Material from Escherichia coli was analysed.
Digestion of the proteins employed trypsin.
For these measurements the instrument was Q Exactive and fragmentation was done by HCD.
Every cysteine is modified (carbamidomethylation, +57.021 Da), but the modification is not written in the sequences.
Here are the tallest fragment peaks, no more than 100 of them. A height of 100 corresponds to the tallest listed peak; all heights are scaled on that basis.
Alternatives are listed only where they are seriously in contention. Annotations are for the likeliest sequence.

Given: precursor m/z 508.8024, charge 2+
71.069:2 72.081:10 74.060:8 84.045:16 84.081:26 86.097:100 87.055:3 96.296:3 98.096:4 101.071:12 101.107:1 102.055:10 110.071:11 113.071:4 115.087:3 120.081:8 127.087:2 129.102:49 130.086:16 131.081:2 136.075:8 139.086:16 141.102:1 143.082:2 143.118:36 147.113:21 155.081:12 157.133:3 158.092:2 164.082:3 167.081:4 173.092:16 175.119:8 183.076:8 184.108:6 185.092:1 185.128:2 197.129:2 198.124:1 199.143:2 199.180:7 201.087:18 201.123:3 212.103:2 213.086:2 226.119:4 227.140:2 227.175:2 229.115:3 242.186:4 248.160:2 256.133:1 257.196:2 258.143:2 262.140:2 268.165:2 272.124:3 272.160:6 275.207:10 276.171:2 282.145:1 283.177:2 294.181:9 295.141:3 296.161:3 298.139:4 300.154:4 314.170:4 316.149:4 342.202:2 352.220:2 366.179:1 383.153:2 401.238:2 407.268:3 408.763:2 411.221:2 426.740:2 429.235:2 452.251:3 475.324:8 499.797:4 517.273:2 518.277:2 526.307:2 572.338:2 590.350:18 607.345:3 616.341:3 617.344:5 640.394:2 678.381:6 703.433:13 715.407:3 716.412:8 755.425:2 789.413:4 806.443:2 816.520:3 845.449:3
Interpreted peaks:
ion	m/z
y1	147.113
y2	275.207
y4	475.324
y5	590.350
y6	703.433
y6(2+)	352.220
y7	816.520
y7(2+)	408.763
b2	201.087
b3	314.170
y1-H2O	129.102
y1-NH3	130.086
y2-H2O	257.196
y5-H2O	572.338
b2-H2O	183.076
b3-H2O	296.161
b8-H2O(2+)	426.740
a1	102.055
a2	173.092
p-H2O(2+)	499.797
int. LDS-H2O	298.139
int. LDS	316.149
int. LLD	342.202
int. LLDS	429.235
immonium E-H2O	84.045
immonium K-NH3	84.081
immonium L/I	86.097
immonium K	101.107
Assignment: EALLDSLKK
Conf.: confident
Elemental formula: C45H81N11O15; Theoretical neutral mass: 1015.5914 Da; Intensity explained: 54%; Bond coverage: 6 of 8; Protein: Methylglyoxal reductase DkgA (dkgA, Q8XBT6); Protein's organism: Escherichia coli; Observed mass: 1015.590 Da; Order not fixed by the main ion series: E1-A2, S6-L7